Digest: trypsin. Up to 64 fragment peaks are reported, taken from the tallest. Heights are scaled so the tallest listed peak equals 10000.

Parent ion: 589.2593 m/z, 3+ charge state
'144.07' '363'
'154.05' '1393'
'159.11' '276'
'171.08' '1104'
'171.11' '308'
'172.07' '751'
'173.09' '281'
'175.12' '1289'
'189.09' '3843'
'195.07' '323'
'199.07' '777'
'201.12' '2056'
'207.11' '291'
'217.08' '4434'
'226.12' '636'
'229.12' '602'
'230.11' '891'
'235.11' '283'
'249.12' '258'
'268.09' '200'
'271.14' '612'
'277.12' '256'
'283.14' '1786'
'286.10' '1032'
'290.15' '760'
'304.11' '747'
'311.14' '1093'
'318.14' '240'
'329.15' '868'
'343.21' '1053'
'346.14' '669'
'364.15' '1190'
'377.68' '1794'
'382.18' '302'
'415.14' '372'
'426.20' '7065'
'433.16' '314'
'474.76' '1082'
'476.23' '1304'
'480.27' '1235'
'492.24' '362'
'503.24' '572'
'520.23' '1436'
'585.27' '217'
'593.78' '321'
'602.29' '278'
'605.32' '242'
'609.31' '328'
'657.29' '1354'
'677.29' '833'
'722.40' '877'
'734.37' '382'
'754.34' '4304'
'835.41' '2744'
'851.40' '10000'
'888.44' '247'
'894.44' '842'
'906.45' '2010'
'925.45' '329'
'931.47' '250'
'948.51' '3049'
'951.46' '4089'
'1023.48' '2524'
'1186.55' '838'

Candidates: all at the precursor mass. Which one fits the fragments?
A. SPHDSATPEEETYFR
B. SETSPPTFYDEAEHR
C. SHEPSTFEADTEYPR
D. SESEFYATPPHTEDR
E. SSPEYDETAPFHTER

Best fit: D

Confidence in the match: 99%
Labelled peaks: int AT = 173.09, y1 = 175.12, a2 = 189.09, b2-H2O = 199.07, int YA-CO = 207.11, b2 = 217.08, int YA = 235.11, int EF-CO = 249.12, int EF = 277.12, int FY-CO = 283.14, b3-H2O = 286.10, y2 = 290.15, b3 = 304.11, int FY = 311.14, y5++ = 329.15, int SEF-H2O = 346.14, int SEF = 364.15, y6++ = 377.68, int FYA = 382.18, b4-H2O = 415.14, y7++ = 426.20, b4 = 433.16, y9-H2O++ = 503.24, y4 = 520.23, y10-NH3++ = 585.27, y5 = 657.29, int PPHTED = 677.29, y6 = 754.34, y7 = 851.40, y9 = 1023.48, y10 = 1186.55